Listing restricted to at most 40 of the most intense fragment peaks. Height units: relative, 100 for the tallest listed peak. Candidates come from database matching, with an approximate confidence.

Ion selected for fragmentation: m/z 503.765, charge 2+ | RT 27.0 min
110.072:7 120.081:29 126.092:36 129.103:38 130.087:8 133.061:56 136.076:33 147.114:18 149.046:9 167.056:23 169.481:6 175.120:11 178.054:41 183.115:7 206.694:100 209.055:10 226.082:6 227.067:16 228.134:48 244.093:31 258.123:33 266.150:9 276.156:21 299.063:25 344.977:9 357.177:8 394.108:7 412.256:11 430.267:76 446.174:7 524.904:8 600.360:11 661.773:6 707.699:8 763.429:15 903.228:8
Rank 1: DQYGIPSVK [very high]
Modifications: none | Elemental formula: C45H71N11O15 | Theoretical neutral mass: 1005.5131 Da | Share of listed intensity explained: 34% | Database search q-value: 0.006 | Protein match: Small ribosomal subunit protein uS15 (rps15, Q8TZD9)
Peak assignments:
110.072 7 unknown
120.081 29 unknown
126.092 36 unknown
129.103 38 y_1-H2O
130.087 8 y_1-NH3
133.061 56 unknown
136.076 33 imm Y
147.114 18 y_1
149.046 9 unknown
167.056 23 unknown
169.481 6 unknown
175.120 11 unknown
178.054 41 unknown
183.115 7 unknown
206.694 100 unknown
209.055 10 unknown
226.082 6 b_2-H2O
227.067 16 b_2-NH3
228.134 48 unknown
244.093 31 b_2
258.123 33 unknown
266.150 9 unknown
276.156 21 unknown
299.063 25 unknown
344.977 9 unknown
357.177 8 unknown
394.108 7 unknown
412.256 11 y_4-H2O
430.267 76 y_4
446.174 7 b_4-H2O
524.904 8 unknown
600.360 11 y_6
661.773 6 unknown
707.699 8 unknown
763.429 15 y_7
903.228 8 unknown

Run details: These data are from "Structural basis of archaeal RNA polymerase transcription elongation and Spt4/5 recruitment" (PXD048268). Biological source: Pyrococcus furiosus. Sample details: material: His-tag affinity eluate from cell lysate; genotype: His-tagged rpoD (RNA polymerase subunit D); treatment: pulldown bait: His-tagged RNA polymerase; time: 12 hours growth; medium: half-strength SME with yeast extract, peptone, pyruvate; setting: 95 °C, anaerobic. Digestion of the proteins employed trypsin. MS/MS acquired on Q Exactive HF.